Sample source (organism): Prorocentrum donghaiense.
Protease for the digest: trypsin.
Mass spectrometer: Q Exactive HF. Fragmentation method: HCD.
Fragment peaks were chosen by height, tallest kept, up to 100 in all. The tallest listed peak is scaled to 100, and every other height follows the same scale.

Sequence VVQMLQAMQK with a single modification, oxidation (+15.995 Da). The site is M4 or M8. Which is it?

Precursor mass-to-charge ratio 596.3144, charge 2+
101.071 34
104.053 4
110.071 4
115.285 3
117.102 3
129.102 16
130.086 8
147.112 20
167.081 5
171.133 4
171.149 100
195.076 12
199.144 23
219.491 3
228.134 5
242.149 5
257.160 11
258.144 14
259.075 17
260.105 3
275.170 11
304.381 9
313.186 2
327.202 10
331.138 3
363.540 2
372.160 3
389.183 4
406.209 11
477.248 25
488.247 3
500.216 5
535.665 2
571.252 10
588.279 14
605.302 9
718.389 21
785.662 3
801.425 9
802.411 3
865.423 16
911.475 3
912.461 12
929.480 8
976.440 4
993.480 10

M4 carries the modification: VVQM[Oxidation]LQAMQK. The fragment evidence, y_3 at 406.209, y_4 at 477.248 and y_6 at 718.389, agrees with M4 but not with M8.

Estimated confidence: 0.99
Annotated peaks: 147.112 = y_1 +K; 275.170 = y_2 +Q; 406.209 = y_3 +M; 477.248 = y_4 +A; 605.302 = y_5 +Q; 718.389 = y_6 +L; 865.423 = y_7 +M[Oxidation]; 993.480 = y_8 +Q; 199.144 = b_2 +VV; 327.202 = b_3 +Q; 129.102 = y_1-H2O; 130.086 = y_1-NH3; 257.160 = y_2-H2O; 258.144 = y_2-NH3; 389.183 = y_3-NH3; 588.279 = y_5-NH3; 801.425 = y_7-CH4SO; 929.480 = y_8-CH4SO; 171.149 = a_2; 228.134 = VQ internal; 242.149 = LQ internal; 260.105 = MQ internal; 313.186 = LQA internal; 101.071 = Imm-Q; 104.053 = Imm-M